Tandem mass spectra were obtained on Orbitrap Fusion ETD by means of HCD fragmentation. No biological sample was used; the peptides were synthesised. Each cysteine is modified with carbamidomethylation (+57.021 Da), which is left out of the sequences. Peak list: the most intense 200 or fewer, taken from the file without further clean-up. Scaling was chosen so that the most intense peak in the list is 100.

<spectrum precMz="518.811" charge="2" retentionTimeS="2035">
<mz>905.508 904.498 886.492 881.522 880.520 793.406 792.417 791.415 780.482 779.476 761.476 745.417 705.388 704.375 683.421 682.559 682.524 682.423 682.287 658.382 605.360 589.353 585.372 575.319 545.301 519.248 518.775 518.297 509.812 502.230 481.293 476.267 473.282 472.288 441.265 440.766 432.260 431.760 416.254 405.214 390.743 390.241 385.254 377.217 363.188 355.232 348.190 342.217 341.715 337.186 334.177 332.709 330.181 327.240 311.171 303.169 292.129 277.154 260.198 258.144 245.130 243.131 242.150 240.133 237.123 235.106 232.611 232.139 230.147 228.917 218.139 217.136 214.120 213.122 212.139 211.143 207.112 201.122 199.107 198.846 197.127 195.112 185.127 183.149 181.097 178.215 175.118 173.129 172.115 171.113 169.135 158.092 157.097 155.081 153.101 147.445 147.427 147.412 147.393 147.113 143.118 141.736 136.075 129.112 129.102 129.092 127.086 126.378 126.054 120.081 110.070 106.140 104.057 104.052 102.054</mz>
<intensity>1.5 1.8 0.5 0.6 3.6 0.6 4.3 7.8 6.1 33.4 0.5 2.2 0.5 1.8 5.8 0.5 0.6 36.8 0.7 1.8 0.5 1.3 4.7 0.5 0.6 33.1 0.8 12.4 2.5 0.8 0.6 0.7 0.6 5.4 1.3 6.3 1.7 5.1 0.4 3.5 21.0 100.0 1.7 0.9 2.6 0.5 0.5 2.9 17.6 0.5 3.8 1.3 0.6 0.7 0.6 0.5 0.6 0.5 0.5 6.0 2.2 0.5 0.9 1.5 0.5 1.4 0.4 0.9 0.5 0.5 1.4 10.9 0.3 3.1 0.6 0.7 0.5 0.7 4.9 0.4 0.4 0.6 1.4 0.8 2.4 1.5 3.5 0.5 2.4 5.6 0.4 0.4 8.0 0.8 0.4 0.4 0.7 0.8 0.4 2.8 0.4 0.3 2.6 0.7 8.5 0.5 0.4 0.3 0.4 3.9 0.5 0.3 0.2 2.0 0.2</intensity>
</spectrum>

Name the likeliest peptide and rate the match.
GVTPPLSPIR
Assignment confidence: almost certain

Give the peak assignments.
129.102 = a2+; 129.112 = R immonium; 157.097 = b2+; 158.092 = y1-NH3+; 171.113 = internal TP-CO; 173.129 = internal VT-CO; 175.118 = y1+; 181.097 = internal TP-H2O; 183.149 = internal PL-CO; 195.112 = internal PP; 199.107 = internal TP; 201.122 = internal VT; 211.143 = internal PL; 230.147 = a3+; 240.133 = b3-H2O+; 258.144 = b3+; 332.709 = y6-H2O++; 337.186 = b4-H2O+; 341.715 = y6++; 342.217 = y6++ isotope; 385.254 = y3+; 390.241 = y7++; 390.743 = y7++ isotope; 431.760 = y8-H2O++; 432.260 = y8-H2O++ isotope; 440.766 = y8++; 441.265 = y8++ isotope; 472.288 = y4+; 481.293 = y9-H2O++; 585.372 = y5+; 605.360 = internal PPLSPI; 682.423 = y6+; 683.421 = y6+ isotope; 779.476 = y7+; 780.482 = y7+ isotope; 880.520 = y8+; 881.522 = y8+ isotope

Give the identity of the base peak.
m/z 390.241 = y7++; the last 7 residues (PPLSPIR), charge 2+.

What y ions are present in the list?
y1, y3, y4, y5, y6, y7 and y8.

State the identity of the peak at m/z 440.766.
m/z 440.766 represents y8++, namely the last 8 residues (TPPLSPIR), charge 2+.

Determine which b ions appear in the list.
b2 and b3.